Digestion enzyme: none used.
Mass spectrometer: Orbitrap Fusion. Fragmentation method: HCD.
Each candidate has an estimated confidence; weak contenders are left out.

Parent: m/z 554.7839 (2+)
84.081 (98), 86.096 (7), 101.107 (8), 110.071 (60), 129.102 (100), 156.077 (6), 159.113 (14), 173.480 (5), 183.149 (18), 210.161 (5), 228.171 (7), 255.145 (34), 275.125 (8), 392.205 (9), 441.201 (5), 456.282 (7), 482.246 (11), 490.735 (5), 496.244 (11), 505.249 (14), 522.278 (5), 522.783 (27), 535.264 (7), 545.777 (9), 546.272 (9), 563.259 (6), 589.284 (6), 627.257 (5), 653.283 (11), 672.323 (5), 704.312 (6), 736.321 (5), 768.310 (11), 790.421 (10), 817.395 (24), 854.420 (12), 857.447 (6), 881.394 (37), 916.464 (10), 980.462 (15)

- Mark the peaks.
  84.081: imm K-NH3
86.096: imm L/I
101.107: a1
110.071: imm H
210.161: b2-H2O
228.171: b2
255.145: y2
275.125: int(HH)
392.205: y3
441.201: y7++
456.282: b4
490.735: y8++
496.244: b8++
522.783: parent-CH4SO++
545.777: parent-H2O++
546.272: parent-NH3++
589.284: y5-CH4SO
653.283: y5
704.312: y6-CH4SO
768.310: y6
790.421: b7-CH4SO
817.395: y7-CH4SO
854.420: b7
881.394: y7
916.464: y8-CH4SO
980.462: y8

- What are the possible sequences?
  KVLDNM(+15.99)HHV (99%)

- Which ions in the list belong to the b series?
  b2, b4, b7 and b8.

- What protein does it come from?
  Ultra-long-chain fatty acid omega-hydroxylase (CYP4F22, Q6NT55), residues 87 to 95.

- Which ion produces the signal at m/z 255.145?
  The signal at m/z 255.145 corresponds to y2, namely the last 2 residues (HV), charge 1+.